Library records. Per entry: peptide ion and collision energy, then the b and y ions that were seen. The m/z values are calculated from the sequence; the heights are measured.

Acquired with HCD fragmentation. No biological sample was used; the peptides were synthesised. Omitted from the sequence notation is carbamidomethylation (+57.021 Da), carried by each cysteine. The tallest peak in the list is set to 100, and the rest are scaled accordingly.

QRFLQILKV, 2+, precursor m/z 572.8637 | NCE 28
* 246.181[38] y2+
* 285.167[2] b2+
* 337.193[13] b5++
* 359.265[8] y3+
* 393.735[11] b6++
* 450.277[3] b7++
* 472.349[3] y4+
* 514.324[4] b8++
* 545.319[4] b4+
* 673.378[29] b5+
* 786.462[65] b6+
* 860.560[1] y7+
* 899.546[100] b7+
* 1027.641[2] b8+

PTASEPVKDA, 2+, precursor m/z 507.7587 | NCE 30
* 199.108[73] b2+
* 205.082[22] y2+
* 270.145[22] b3+
* 333.177[79] y3+
* 357.177[14] b4+
* 432.245[7] y4+
* 463.235[62] b9++
* 486.219[56] b5+
* 529.298[93] y5+
* 583.272[16] b6+
* 658.341[13] y6+
* 682.341[35] b7+
* 745.373[31] y7+
* 810.436[10] b8+
* 816.410[100] y8+
* 917.457[85] y9+

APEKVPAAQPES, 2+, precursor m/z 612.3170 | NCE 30
* 169.097[3] b2+
* 235.092[3] y2+
* 298.140[2] b3+
* 332.145[100] y3+
* 382.719[1] b8++
* 426.235[5] b4+
* 446.748[9] b9++
* 460.204[2] y4+
* 495.274[3] b10++
* 525.303[19] b5+
* 559.796[3] b11++
* 576.798[5] y11++
* 622.356[2] b6+
* 693.393[4] b7+
* 699.331[8] y7+
* 764.430[9] b8+
* 798.399[1] y8+
* 892.489[60] b9+
* 1055.537[2] y10+

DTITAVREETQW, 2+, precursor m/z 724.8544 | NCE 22
* 205.097[100] y1+
* 217.082[19] b2+
* 330.166[16] b3+
* 333.156[40] y2+
* 431.214[23] b4+
* 434.203[22] y3+
* 502.251[15] b5+
* 508.256[10] b9++
* 558.780[18] b10++
* 560.275[4] y9++
* 563.246[2] y4+
* 601.319[15] b6+
* 616.817[15] y10++
* 622.810[55] b11++
* 692.289[3] y5+
* 757.420[17] b7+
* 848.390[34] y6+
* 886.463[8] b8+
* 947.458[32] y7+
* 1015.505[41] b9+
* 1018.495[37] y8+
* 1116.553[38] b10+
* 1119.543[64] y9+
* 1232.627[5] y10+
* 1244.612[74] b11+

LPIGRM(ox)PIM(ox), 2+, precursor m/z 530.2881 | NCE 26
* 166.053[44] y1+
* 211.144[18] b2+
* 279.137[2] y2+
* 324.228[6] b3+
* 376.190[4] y3+
* 391.223[7] b7++
* 425.220[6] y7++
* 447.765[17] b8++
* 473.746[100] y8++
* 537.351[1] b5+
* 679.327[1] y5+
* 684.386[6] b6+
* 736.348[20] y6+
* 781.439[2] b7+
* 849.432[21] y7+
* 894.523[11] b8+
* 946.485[6] y8+

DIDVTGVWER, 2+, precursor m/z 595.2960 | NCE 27
* 175.119[6] y1+
* 229.118[38] b2+
* 304.162[3] y2+
* 344.145[66] b3+
* 374.193[2] y6++
* 443.214[12] b4+
* 481.241[30] y8++
* 490.241[18] y3+
* 544.261[8] b5+
* 589.309[7] y4+
* 601.283[2] b6+
* 646.331[48] y5+
* 700.351[2] b7+
* 747.378[100] y6+
* 846.447[29] y7+
* 961.474[92] y8+